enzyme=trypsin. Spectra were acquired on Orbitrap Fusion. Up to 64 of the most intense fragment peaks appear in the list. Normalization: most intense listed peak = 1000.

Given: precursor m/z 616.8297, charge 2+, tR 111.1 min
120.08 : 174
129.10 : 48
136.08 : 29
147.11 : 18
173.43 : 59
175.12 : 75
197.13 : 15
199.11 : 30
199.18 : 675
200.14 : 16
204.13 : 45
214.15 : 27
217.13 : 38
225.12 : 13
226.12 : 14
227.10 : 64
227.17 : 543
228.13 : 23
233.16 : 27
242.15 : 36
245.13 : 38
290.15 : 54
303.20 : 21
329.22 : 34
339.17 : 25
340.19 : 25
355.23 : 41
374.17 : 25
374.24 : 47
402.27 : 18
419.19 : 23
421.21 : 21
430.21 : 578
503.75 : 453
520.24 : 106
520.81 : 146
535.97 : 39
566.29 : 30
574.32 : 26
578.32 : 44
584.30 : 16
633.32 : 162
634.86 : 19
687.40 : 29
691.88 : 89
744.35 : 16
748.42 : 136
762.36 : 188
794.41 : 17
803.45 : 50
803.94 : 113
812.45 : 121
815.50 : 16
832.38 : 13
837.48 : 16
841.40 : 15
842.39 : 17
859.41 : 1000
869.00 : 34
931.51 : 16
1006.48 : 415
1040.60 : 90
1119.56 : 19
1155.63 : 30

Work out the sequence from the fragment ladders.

At charge 2+, a precursor m/z of 616.8297 gives a neutral mass of 1231.645 Da.

y fragments, read from the C-terminus, starting with one water and one proton (19.018):
y1 175.12: +156.10 = R
y2 290.15: +115.03 = D
y3 419.19: +129.04 = E
y4 520.24: +101.05 = T
y5 633.32: +113.08 = L/I
y6 762.36: +129.04 = E
y7 859.41: +97.05 = P
y8 1006.48: +147.07 = F
y9 1119.56: +113.08 = L/I
From the end of the y ladder to the whole peptide (MH+): 113.09 = L/I

b ions in order from the N-terminus, measured from a proton (1.007):
b2 227.17: +226.16 = a mass that would fit L/I + L/I
b3 374.24: +147.07 = F

The assignment is LIFPELTEDR, and calculation gives its mass as 1231.645 Da. The steps do not tell L from I, so the letters chosen there are not shown by the ladders.

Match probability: 0.99
Labelled peaks:
175.12  y1
290.15  y2
419.19  y3
520.24  y4
633.32  y5
762.36  y6
859.41  y7
430.21  y7++
1006.48  y8
503.75  y8++
1119.56  y9
227.17  b2
374.24  b3
744.35  y6-H2O
841.40  y7-H2O
842.39  y7-NH3
421.21  y7-H2O++
199.18  a2
199.11  internal PE-CO
217.13  internal FP-CO
227.10  internal PE
245.13  internal FP
340.19  internal PEL
374.17  internal FPE
120.08  F immonium